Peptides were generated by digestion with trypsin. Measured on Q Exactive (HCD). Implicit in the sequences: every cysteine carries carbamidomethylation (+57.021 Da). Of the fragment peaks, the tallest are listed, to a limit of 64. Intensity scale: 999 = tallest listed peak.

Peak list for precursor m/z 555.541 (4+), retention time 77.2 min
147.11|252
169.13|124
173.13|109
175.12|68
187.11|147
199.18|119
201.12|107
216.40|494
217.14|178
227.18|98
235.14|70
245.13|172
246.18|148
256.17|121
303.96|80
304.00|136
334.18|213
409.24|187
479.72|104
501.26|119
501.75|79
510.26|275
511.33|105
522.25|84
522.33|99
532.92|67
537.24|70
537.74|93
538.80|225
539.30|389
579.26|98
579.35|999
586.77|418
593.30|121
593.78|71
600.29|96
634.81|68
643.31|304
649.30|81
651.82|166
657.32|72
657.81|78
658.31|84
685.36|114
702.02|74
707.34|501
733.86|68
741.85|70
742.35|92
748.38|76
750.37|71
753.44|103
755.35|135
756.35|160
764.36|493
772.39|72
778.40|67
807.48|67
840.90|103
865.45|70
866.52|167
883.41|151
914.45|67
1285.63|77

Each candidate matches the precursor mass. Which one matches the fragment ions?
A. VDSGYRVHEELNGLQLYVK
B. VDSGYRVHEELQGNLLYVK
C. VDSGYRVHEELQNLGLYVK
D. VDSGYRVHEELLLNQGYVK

VDSGYRVHEELQNLGLYVK, choice C. Ion types: b and y; matched: 9 for A, 10 for B, 12 for C and 8 for D.

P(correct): 0.99
Peaks accounted for:
* 147.11 = y1
* 246.18 = y2
* 409.24 = y3
* 522.33 = y4
* 579.35 = y5
* 914.45 = b8
* 522.25 = b9^2
* 586.77 = b10^2
* 1285.63 = b11
* 643.31 = b11^2
* 707.34 = b12^2
* 764.36 = b13^2
* 755.35 = b13-H2O^2
* 840.90 = b15-NH3^2
* 187.11 = a2
* 334.18 = int GLY